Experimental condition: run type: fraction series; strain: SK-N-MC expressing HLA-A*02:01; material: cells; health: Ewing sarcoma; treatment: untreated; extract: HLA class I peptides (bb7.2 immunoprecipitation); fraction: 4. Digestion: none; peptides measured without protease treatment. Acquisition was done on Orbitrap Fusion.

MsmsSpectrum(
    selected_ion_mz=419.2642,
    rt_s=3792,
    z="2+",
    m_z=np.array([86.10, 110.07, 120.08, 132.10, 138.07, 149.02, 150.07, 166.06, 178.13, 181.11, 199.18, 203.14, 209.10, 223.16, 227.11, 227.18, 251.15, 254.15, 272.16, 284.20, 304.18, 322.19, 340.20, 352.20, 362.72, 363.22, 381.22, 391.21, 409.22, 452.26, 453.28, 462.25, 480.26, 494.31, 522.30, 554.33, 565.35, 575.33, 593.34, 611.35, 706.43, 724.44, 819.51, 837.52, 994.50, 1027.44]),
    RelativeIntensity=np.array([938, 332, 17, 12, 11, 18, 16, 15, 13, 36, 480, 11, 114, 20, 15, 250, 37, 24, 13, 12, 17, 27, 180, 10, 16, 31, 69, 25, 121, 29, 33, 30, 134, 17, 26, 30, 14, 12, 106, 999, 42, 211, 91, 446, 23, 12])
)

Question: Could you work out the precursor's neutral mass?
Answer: A neutral mass of 836.514 Da follows from (m/z − 1.00728) × 2.

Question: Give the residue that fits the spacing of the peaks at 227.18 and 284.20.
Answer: The two peaks differ by 57.02; this matches glycine (G), residue mass 57.02.

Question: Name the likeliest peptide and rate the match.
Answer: LLGTIHAL (prob. 0.99)

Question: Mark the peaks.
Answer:
y6: 611.35
imm L/I: 86.10
a2: 199.18
precursor: 837.52
imm H: 110.07
b2: 227.18
y7: 724.44
y3: 340.20
internal GTIH: 409.22
internal HA: 209.10
y6-H2O: 593.34
b7: 706.43
internal IH: 251.15
internal HA-CO: 181.11
y4: 453.28
y5: 554.33
y3-H2O: 322.19
internal LGT-H2O: 254.15
internal IH-CO: 223.16
y7++: 362.72
internal LGT: 272.16
y1: 132.10
b3: 284.20
y2: 203.14
internal TIH: 352.20